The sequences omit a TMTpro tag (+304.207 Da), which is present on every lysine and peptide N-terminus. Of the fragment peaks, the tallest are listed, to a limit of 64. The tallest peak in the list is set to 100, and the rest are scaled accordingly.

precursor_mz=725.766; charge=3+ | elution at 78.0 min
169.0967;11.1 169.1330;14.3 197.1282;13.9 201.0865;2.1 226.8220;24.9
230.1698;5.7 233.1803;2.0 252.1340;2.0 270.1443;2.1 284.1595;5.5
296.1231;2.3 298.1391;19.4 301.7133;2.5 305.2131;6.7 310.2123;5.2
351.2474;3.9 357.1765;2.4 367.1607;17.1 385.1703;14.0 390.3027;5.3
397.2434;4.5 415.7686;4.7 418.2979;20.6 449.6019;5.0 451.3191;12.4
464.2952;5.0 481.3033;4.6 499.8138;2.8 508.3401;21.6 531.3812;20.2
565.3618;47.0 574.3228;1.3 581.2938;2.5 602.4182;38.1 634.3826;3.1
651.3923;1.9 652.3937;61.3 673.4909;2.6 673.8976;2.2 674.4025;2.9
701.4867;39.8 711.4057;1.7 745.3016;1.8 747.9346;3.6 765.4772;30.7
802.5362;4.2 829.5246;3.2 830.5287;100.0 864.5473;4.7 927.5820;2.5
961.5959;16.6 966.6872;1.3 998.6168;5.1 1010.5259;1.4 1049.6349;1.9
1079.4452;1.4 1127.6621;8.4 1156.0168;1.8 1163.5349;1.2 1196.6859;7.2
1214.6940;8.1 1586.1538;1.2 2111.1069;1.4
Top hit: IIAVEPAESPVLSGGK [99%]
Formula: C86[13C]14H169N19[15N]4O29; Share of listed intensity explained: 83%; Cleavages seen: 15 of 15; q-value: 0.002; Protein: cysteine synthase (Bd1710, Q6MMC6); Protein positions: 199-214; Neutral mass: 2174.276 Da; Order not fixed by the main ion series: none
Peak annotations:
169.0967;11.1 [internal PA] 169.1330;14.3 [internal PV-CO] 197.1282;13.9 [internal PV] 201.0865;2.1 [internal AE] 226.8220;24.9 [unknown]
230.1698;5.7 [unknown] 233.1803;2.0 [unknown] 252.1340;2.0 [unknown] 270.1443;2.1 [unknown] 284.1595;5.5 [internal SPV]
296.1231;2.3 [unknown] 298.1391;19.4 [internal EPA] 301.7133;2.5 [unknown] 305.2131;6.7 [tag ion] 310.2123;5.2 [internal PVL]
351.2474;3.9 [unknown] 357.1765;2.4 [unknown] 367.1607;17.1 [unknown] 385.1703;14.0 [internal PAES] 390.3027;5.3 [a1]
397.2434;4.5 [internal SPVL] 415.7686;4.7 [unknown] 418.2979;20.6 [b1] 449.6019;5.0 [unknown] 451.3191;12.4 [y1]
464.2952;5.0 [unknown] 481.3033;4.6 [y7++] 499.8138;2.8 [unknown] 508.3401;21.6 [y2] 531.3812;20.2 [b2]
565.3618;47.0 [y3] 574.3228;1.3 [unknown] 581.2938;2.5 [internal PAESPV] 602.4182;38.1 [b3] 634.3826;3.1 [y4-H2O]
651.3923;1.9 [unknown] 652.3937;61.3 [y4] 673.4909;2.6 [a4] 673.8976;2.2 [unknown] 674.4025;2.9 [unknown]
701.4867;39.8 [b4] 711.4057;1.7 [unknown] 745.3016;1.8 [unknown] 747.9346;3.6 [unknown] 765.4772;30.7 [y5]
802.5362;4.2 [a5] 829.5246;3.2 [unknown] 830.5287;100.0 [b5] 864.5473;4.7 [y6] 927.5820;2.5 [b6]
961.5959;16.6 [y7] 966.6872;1.3 [unknown] 998.6168;5.1 [b7] 1010.5259;1.4 [unknown] 1049.6349;1.9 [unknown]
1079.4452;1.4 [unknown] 1127.6621;8.4 [b8] 1156.0168;1.8 [unknown] 1163.5349;1.2 [unknown] 1196.6859;7.2 [b9-H2O]
1214.6940;8.1 [b9] 1586.1538;1.2 [unknown] 2111.1069;1.4 [unknown]

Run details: Digestion of the proteins employed trypsin. The instrument in this experiment was Orbitrap Fusion Lumos.